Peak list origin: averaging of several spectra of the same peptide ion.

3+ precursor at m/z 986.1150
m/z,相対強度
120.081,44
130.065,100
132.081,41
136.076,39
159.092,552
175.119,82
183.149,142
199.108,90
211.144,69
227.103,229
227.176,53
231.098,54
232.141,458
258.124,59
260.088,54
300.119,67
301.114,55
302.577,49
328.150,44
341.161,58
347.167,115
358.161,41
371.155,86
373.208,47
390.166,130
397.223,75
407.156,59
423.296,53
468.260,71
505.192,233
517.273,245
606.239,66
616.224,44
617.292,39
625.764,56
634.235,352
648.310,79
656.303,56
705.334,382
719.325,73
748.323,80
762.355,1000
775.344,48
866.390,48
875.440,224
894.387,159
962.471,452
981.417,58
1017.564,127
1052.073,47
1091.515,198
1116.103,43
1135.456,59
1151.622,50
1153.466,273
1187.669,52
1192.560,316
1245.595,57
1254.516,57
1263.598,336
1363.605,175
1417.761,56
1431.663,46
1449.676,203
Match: TPEYDELFS(+43.01)GDPIWATESIGGMGLDGR, 98%
Chemical formula: C129H190N32O46S; Cleavages seen: 16 of 26; From protein: Formate acetyltransferase 1 (pflB, P09373); Protein positions: 321-347
Explained peaks: 120.081 (immonium F), 136.076 (immonium Y), 159.092 (immonium W), 175.119 (y1), 183.149 (int(PI-CO)), 199.108 (b2), 211.144 (int(PI)), 227.103 (int(PE)), 231.098 (int(TE)), 232.141 (y2), 258.124 (int(WA)), 328.150 (b3), 347.167 (y3), 358.161 (int(DEL)), 390.166 (int(PEY)), 397.223 (int(PIW)), 468.260 (int(PIWA)), 505.192 (int(PEYD)), 517.273 (y5), 606.239 (b5), 634.235 (int(PEYDE)), 648.310 (y6), 705.334 (y7), 762.355 (y8), 875.440 (y9), 962.471 (y10), 1091.515 (y11), 1192.560 (y12), 1245.595 (y13-H2O), 1263.598 (y13), 1431.663 (y14-H2O), 1449.676 (y14)

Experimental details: The biological material was derived from Escherichia coli. Fragmentation = HCD.